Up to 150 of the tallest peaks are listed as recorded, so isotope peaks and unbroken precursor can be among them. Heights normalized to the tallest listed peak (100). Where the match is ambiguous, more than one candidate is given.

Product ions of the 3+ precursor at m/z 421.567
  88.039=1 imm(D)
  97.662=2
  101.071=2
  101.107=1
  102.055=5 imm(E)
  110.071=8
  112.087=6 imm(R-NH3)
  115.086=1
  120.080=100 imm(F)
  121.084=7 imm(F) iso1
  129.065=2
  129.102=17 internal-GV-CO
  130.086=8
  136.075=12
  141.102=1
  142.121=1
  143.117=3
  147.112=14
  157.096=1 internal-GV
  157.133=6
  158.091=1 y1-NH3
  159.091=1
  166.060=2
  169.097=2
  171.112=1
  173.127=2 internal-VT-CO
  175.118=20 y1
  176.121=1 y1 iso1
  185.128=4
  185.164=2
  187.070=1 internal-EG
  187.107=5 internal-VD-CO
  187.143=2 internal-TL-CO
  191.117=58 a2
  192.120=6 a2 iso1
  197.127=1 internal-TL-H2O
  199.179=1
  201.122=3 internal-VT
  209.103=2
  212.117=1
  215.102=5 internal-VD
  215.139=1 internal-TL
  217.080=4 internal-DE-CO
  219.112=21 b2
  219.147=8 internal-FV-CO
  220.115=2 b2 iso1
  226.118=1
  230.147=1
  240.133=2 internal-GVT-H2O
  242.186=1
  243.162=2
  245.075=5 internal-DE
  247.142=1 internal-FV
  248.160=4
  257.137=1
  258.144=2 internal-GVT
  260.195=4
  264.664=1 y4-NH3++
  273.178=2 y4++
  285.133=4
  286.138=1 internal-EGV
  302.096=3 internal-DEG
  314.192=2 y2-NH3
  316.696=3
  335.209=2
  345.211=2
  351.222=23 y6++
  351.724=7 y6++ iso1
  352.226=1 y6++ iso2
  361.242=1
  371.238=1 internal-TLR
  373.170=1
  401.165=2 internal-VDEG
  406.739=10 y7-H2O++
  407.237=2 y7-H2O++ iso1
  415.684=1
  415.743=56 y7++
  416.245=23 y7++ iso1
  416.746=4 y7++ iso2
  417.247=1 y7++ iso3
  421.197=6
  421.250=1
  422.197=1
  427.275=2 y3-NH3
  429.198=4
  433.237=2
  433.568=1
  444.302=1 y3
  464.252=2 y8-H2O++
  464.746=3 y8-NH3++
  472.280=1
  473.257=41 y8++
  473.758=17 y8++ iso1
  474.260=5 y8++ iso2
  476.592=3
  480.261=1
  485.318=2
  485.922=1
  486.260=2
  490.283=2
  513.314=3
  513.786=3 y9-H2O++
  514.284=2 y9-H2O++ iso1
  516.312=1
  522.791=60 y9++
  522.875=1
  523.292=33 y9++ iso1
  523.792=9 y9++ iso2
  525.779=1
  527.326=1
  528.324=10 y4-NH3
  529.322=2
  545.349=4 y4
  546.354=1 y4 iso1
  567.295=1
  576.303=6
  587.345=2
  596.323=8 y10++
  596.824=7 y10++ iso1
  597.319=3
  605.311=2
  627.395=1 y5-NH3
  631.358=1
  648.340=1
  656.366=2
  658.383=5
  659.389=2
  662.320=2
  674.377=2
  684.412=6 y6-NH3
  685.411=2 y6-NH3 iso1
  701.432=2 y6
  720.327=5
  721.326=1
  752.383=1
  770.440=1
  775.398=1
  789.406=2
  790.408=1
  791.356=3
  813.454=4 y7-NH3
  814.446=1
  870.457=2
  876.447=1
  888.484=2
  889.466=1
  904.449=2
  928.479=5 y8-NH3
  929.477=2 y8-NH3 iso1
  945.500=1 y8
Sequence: AFVDEGVTLRR
Chance of being right: 0.99
Modified residues: none | Share of listed intensity explained: 77% | Observed mass: 1261.679 Da | Residues the ladder does not order: G6-V7, L9-R10

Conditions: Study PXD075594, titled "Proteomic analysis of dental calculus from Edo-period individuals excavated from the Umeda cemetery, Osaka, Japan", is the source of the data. Sample conditions: organism: Homo sapiens; material: dental calculus (archaeological). enzyme=trypsin. The instrument was Q Exactive Plus, and the fragmentation method was HCD.